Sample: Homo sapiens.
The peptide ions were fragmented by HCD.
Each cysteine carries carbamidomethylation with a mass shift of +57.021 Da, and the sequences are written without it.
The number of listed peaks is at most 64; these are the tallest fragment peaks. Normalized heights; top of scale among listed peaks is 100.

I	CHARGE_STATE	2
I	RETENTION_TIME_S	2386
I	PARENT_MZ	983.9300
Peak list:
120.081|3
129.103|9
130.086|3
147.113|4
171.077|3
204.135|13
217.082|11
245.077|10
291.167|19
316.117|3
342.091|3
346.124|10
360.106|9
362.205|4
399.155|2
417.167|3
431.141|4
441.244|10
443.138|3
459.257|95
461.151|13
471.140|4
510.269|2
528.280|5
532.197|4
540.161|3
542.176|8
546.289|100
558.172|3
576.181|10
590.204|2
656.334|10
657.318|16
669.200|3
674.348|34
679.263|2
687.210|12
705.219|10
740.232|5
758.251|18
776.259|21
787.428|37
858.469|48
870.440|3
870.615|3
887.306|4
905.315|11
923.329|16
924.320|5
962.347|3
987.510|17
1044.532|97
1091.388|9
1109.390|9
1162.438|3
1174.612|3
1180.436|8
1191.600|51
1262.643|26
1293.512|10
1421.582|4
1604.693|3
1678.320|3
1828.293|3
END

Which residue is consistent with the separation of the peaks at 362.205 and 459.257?
The match is proline (P): gap 97.052, residue mass 97.053.

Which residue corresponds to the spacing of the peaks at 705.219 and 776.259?
A gap of 71.040 fits alanine (A), residue mass 71.037.

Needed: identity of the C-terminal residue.
The residue is lysine (K).

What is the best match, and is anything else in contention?
TDEDDEAFGEALQSPASGK
Confidence: 99%

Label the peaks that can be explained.
147.113 (y1) | 204.135 (y2) | 291.167 (y3) | 362.205 (y4) | 459.257 (y5) | 546.289 (y6) | 674.348 (y7) | 787.428 (y8) | 858.469 (y9) | 987.510 (y10) | 1044.532 (y11) | 1191.600 (y12) | 1262.643 (y13) | 217.082 (b2) | 346.124 (b3) | 461.151 (b4) | 576.181 (b5) | 705.219 (b6) | 776.259 (b7) | 923.329 (b8) | 1109.390 (b10) | 1180.436 (b11) | 1293.512 (b12) | 1421.582 (b13) | 129.103 (y1-H2O) | 130.086 (y1-NH3) | 441.244 (y5-H2O) | 528.280 (y6-H2O) | 656.334 (y7-H2O) | 657.318 (y7-NH3) | 1604.693 (y16-NH3) | 443.138 (b4-H2O) | 558.172 (b5-H2O) | 687.210 (b6-H2O) | 758.251 (b7-H2O) | 905.315 (b8-H2O) | 962.347 (b9-H2O) | 1091.388 (b10-H2O) | 245.077 (int(DE)) | 316.117 (int(DEA)) | 342.091 (int(DED-H2O)) | 360.106 (int(DED)) | 431.141 (int(DDEA)) | 120.081 (F immonium)